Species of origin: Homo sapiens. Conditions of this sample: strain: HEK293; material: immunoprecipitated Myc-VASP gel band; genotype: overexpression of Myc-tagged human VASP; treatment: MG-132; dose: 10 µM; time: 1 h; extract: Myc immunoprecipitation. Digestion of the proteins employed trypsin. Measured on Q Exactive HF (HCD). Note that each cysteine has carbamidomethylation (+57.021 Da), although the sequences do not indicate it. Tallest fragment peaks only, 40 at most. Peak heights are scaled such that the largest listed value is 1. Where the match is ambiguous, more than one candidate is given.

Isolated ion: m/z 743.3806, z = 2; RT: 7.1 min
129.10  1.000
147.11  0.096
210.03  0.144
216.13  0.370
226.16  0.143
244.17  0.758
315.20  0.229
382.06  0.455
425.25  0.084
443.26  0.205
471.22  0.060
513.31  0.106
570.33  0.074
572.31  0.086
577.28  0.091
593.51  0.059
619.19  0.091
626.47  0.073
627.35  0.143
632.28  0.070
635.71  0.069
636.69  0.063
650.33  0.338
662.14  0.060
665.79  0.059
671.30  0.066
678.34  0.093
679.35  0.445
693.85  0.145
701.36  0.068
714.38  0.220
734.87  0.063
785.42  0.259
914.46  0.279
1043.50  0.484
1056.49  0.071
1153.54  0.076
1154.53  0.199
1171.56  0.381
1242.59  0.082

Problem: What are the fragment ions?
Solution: 129.10 is y1-H2O | 147.11 is y1 | 216.13 is internal-SK | 226.16 is y2-H2O | 244.17 is y2 | 315.20 is b3 | 425.25 is b4-H2O | 443.26 is b4 | 513.31 is y5 | 570.33 is y6 | 572.31 is b5 | 577.28 is b12-H2O²⁺ | 627.35 is y7 | 650.33 is y13²⁺ | 693.85 is y14²⁺ | 714.38 is y8 | 734.87 is precursor-NH3²⁺ | 785.42 is y9 | 914.46 is y10 | 1043.50 is y11 | 1153.54 is b12-H2O | 1154.53 is b12-NH3 | 1171.56 is b12 | 1242.59 is b13

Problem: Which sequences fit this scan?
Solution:
1. VSKQEEASGGPTAPK (confident)

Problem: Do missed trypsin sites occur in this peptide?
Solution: The peptide has 1, after K3.

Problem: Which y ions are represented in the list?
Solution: y1, y2, y5, y6, y7, y8, y9, y10, y11, y13 and y14.